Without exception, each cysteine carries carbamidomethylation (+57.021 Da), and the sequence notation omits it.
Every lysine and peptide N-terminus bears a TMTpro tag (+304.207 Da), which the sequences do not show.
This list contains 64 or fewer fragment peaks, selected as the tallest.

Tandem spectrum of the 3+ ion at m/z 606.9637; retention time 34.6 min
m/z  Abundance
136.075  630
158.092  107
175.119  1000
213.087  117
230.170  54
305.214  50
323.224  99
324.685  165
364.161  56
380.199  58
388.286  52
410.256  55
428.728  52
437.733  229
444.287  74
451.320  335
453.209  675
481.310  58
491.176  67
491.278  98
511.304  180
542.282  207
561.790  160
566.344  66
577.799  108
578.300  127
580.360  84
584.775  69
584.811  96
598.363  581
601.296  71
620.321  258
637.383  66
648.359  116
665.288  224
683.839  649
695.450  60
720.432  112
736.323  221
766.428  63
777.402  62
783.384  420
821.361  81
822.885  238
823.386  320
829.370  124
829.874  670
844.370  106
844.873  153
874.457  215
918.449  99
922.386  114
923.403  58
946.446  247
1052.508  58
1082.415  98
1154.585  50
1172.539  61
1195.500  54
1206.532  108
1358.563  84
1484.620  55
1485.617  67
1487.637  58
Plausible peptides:
- RYICGEAPDYDR (prob. 99%)
Modifications: only the fixed ones; Formula: C72[13C]7H120N20[15N]2O25S; Bonds covered: 8 of 11; Species: Mus musculus; Measured neutral mass: 1817.869 Da
Matched peaks: 175.119 [y1]; 453.209 [y3]; 665.288 [y5]; 736.323 [y6]; 922.386 [y8]; 1082.415 [y9]; 1195.500 [y10]; 1358.563 [y11]; 542.282 [b6^2+]; 1154.585 [b7]; 577.799 [b7^2+]; 683.839 [b9^2+]; 822.885 [b11^2+]; 158.092 [y1-NH3]; 720.432 [b3-NH3]; 213.087 [internal PD]; 491.176 [internal PDYD]; 136.075 [Imm-Y]; 305.214 [whole tag]; 578.300 [b7^2+ isotope]; 823.386 [b11^2+ isotope]

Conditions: Material from Mus musculus was analysed. The sample: extract: streptavidin-enriched biotinylated proteins; fraction: fraction 2. Proteolysis: trypsin. Fragmentation technique: HCD.